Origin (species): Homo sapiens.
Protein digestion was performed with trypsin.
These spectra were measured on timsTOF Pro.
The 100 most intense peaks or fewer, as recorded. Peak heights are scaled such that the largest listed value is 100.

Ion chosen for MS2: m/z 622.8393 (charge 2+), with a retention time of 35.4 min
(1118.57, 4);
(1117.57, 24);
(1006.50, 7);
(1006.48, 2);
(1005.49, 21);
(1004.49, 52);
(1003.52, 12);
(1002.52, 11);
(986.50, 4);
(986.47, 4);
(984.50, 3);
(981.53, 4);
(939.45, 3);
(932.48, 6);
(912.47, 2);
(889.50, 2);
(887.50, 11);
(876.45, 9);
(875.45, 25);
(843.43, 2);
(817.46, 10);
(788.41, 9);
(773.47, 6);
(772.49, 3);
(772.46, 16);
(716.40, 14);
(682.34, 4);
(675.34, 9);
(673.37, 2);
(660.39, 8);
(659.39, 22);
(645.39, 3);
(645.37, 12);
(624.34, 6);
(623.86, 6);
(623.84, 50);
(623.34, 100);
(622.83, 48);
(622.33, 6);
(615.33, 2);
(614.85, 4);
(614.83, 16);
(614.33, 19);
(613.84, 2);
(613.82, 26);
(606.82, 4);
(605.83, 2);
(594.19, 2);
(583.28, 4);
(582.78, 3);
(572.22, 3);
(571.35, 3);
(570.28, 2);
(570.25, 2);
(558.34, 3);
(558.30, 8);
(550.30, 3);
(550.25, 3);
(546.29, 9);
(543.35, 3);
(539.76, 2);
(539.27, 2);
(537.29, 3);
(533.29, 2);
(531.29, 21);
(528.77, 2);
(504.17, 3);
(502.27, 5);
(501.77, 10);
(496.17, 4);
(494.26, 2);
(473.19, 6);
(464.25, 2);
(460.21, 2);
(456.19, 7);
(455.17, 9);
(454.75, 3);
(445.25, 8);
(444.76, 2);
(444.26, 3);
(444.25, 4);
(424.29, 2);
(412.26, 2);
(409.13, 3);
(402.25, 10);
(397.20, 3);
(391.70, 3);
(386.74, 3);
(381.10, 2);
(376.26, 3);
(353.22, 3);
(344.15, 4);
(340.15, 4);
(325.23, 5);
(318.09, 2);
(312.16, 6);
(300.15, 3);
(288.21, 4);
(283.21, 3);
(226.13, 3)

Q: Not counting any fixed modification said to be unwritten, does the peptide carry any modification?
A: No, there is none to report.

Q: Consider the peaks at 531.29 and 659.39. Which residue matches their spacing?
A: A gap of 128.10 fits lysine (K), residue mass 128.09.

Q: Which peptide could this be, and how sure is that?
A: ELDDLKENLR
Chance of being right: 90%
Competing matches: none

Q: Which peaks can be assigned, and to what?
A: y2 = 288.21 | y3 = 402.25 | y4 = 531.29 | y5 = 659.39 | y6 = 772.46 | y6^2 = 386.74 | y7 = 887.50 | y7^2 = 444.25 | y8 = 1002.52 | y8^2 = 501.77 | y9^2 = 558.30 | b4 = 473.19 | b7 = 843.43 | y8-18 = 984.50 | b3-18 = 340.15 | b4-18 = 455.17 | b8-18 = 939.45 | p-18^2 = 613.82 | p^2 = 622.83 | internal-LDD = 344.15 | y8^2 M+1 = 502.27 | p-18^2 M+1 = 614.33 | p-18^2 M+2 = 614.83 | p-18^2 M+3 = 615.33 | y5 M+1 = 660.39 | y6 M+1 = 773.47 | y8 M+1 = 1003.52
Probable co-eluting peptide: KIESLEEEIR (2+), giving y4 = 546.29 | b5 = 571.35 | y5 = 675.34 | y7 = 875.45 | y8 = 1004.49